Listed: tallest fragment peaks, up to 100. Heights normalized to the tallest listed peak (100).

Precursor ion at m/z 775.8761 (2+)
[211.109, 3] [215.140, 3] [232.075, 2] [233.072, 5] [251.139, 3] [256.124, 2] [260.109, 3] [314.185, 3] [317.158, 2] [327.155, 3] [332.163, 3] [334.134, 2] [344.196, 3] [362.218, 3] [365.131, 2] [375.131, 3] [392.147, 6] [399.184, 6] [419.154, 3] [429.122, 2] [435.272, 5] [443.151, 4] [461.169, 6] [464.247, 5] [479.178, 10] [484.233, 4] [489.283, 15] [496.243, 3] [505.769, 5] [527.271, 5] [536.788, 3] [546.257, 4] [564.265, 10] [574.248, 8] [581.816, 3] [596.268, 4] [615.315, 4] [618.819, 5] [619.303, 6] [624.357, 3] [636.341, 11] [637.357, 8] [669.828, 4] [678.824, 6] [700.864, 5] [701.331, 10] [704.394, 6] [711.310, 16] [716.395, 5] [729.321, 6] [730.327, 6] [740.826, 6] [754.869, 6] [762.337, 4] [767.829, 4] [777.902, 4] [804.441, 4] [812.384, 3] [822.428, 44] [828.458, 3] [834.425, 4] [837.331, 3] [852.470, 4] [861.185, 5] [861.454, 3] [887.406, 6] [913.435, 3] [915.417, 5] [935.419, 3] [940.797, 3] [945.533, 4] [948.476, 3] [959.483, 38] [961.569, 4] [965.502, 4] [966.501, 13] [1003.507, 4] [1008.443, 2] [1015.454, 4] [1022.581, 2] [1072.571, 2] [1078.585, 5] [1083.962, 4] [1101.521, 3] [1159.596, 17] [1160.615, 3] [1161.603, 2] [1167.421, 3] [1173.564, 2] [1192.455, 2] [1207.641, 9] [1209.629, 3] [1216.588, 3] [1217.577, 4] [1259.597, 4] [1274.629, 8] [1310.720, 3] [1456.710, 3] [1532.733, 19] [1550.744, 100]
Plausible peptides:
1. EFDSLHWFQSVR | 0.99
Calculated mass: 1549.7314 Da; Precursor error: +4.0 ppm; Backbone bonds with an ion: 7 of 11; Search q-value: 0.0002; From protein: WASH complex subunit 4 (WASHC4, Q2M389); Protein positions: 1066-1077; Order not fixed by the main ion series: E1-F2, Q9-R12
Peak labels: 1550.74 [p], 822.43 [y6], 959.48 [y7], 1159.60 [y9], 711.31 [b6-18], 489.28 [y4], 636.34 [y5], 701.33 [a6], 479.18 [b4], 574.25 [b5-18], 1274.63 [y10], 461.17 [b4-18], 729.32 [b6], 392.15 [b3], 536.79 [y8^2], 344.20 [y3-17], 1072.57 [y8]

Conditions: The sample was obtained from Homo sapiens. The digest was prepared with trypsin. The data come from timsTOF Pro. The peak lists were processed by MaxQuant, which moves fragments of known charge to their 1+ m/z.